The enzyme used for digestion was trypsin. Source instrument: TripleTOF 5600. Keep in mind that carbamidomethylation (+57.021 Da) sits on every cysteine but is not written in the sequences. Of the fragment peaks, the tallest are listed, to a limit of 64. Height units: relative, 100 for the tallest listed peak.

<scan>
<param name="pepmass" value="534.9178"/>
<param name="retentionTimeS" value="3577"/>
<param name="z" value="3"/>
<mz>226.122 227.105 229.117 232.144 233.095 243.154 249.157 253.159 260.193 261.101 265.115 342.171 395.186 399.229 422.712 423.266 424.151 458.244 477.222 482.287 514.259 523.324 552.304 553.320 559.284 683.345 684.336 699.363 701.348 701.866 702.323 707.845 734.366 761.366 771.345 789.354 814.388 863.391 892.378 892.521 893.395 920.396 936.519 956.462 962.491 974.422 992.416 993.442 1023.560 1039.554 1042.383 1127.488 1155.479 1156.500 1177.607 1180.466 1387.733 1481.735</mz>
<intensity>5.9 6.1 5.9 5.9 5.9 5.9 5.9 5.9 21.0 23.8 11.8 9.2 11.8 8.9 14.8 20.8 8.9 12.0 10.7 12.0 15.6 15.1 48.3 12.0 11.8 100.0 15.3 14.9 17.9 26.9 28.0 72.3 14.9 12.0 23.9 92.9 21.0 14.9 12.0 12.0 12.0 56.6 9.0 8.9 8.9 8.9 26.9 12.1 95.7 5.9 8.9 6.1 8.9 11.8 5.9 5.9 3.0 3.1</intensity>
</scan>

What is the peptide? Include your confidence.
  GMLREDSMMEYLK (prob. 99%)

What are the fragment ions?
{"y5": 683.345, "b7": 789.354, "y11(2+)": 707.845, "b8": 920.396, "y4": 552.304, "b6": 702.323, "b7-18": 771.345, "y6": 814.388, "y2": 260.193, "y3": 423.266, "int LRED": 514.259, "a7": 761.366, "b7(2+)": 395.186, "y5(2+)": 342.171, "int MEY": 424.151, "y9-18": 1127.488, "b10": 1180.466}

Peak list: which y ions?
y2, y3, y4, y5, y6 and y11.

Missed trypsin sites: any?
missed=1; after R4.

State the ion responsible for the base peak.
The identity of the m/z 683.345 peak is y5: the last 5 residues (MEYLK), charge 1+.

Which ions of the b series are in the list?
b6, b7, b8 and b10.